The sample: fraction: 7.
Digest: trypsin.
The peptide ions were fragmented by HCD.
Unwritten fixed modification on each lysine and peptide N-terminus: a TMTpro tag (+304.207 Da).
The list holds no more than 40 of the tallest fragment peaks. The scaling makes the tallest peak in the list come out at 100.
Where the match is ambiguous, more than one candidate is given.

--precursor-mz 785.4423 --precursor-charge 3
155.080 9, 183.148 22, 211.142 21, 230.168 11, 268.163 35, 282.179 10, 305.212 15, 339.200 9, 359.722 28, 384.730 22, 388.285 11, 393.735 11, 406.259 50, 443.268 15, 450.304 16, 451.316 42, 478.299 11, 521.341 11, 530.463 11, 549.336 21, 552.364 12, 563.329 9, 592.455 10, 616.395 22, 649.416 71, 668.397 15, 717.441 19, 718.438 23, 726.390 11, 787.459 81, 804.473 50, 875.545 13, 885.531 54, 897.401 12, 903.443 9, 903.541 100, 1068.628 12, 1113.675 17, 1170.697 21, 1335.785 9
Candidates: {"TPITSVPLGPLASS(+79.97)PTK": "98%"}
PTMs: phosphorylation on S14 | Formula: C91[13C]14H179N20[15N]4O33P | Precursor mass error: -4.4 ppm | Explained intensity: 73% | Cleavages seen: 11 of 16 | Precursor neutral mass: 2353.305 Da
Annotation:
155.080 9 (GP internal), 183.148 22 (PI-CO internal), 211.142 21 (PI internal), 230.168 11 (?), 268.163 35 (PLG internal), 282.179 10 (PLA internal), 305.212 15 (intact tag), 339.200 9 (GPLA internal), 359.722 28 (y4-H3PO4²⁺), 384.730 22 (?), 388.285 11 (?), 393.735 11 (?), 406.259 50 (b1), 443.268 15 (?), 450.304 16 (?), 451.316 42 (y1), 478.299 11 (PLGPL internal), 521.341 11 (?), 530.463 11 (?), 549.336 21 (PLGPLA internal), 552.364 12 (y2), 563.329 9 (?), 592.455 10 (?), 616.395 22 (b3), 649.416 71 (y3), 668.397 15 (?), 717.441 19 (b4), 718.438 23 (y4-H3PO4), 726.390 11 (y11²⁺), 787.459 81 (?), 804.473 50 (b5), 875.545 13 (a6), 885.531 54 (b6-H2O), 897.401 12 (?), 903.443 9 (y5), 903.541 100 (b6), 1068.628 12 (?), 1113.675 17 (b8), 1170.697 21 (b9), 1335.785 9 (?)